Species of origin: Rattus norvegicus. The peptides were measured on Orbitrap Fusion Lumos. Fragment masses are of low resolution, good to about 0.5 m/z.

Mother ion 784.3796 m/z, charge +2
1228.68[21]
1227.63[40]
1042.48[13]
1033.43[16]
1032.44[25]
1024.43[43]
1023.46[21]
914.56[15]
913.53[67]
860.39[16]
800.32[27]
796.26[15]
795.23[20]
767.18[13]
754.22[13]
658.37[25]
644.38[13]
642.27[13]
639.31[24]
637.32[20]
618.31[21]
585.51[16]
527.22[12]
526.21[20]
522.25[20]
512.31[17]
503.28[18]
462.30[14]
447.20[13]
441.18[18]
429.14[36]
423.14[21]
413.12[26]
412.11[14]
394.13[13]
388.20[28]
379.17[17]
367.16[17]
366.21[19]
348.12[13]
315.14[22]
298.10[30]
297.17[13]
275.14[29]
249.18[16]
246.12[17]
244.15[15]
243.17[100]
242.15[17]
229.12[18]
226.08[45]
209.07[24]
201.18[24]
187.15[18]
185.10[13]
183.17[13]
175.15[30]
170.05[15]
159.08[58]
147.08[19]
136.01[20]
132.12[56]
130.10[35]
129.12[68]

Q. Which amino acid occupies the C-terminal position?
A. K, lysine.

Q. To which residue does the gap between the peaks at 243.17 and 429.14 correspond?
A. The spacing comes out at 185.97. That corresponds to tryptophan (W), residue mass 186.08.

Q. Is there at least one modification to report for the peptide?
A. Yes. What should be reported: phosphorylation on S6.

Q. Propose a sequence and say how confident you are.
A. {"NQWQLS[+79.9663]LDDLKK": "99%"}

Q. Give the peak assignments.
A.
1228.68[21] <y10-H3PO4+i>
1227.63[40] <y10-H3PO4>
1042.48[13] <?>
1033.43[16] <?>
1032.44[25] <?>
1024.43[43] <?>
1023.46[21] <?>
914.56[15] <y8-H3PO4+i>
913.53[67] <y8-H3PO4>
860.39[16] <?>
800.32[27] <y7-H3PO4>
796.26[15] <?>
795.23[20] <?>
767.18[13] <?>
754.22[13] <?>
658.37[25] <?>
644.38[13] <?>
642.27[13] <a5>
639.31[24] <?>
637.32[20] <?>
618.31[21] <y5>
585.51[16] <?>
527.22[12] <?>
526.21[20] <?>
522.25[20] <?>
512.31[17] <?>
503.28[18] <y4>
462.30[14] <?>
447.20[13] <?>
441.18[18] <?>
429.14[36] <b3>
423.14[21] <?>
413.12[26] <?>
412.11[14] <b3-NH3>
394.13[13] <?>
388.20[28] <y3>
379.17[17] <?>
367.16[17] <?>
366.21[19] <y6^2>
348.12[13] <?>
315.14[22] <?>
298.10[30] <?>
297.17[13] <?>
275.14[29] <y2>
249.18[16] <?>
246.12[17] <?>
244.15[15] <?>
243.17[100] <b2>
242.15[17] <?>
229.12[18] <?>
226.08[45] <b2-NH3>
209.07[24] <?>
201.18[24] <?>
187.15[18] <?>
185.10[13] <?>
183.17[13] <?>
175.15[30] <?>
170.05[15] <?>
159.08[58] <immonium W>
147.08[19] <y1>
136.01[20] <?>
132.12[56] <?>
130.10[35] <?>
129.12[68] <y1-H2O>

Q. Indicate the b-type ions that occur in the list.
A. b2 and b3.

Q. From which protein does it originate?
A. 2',3'-cyclic-nucleotide 3'-phosphodiesterase (Cnp, P13233), residues 164 to 175.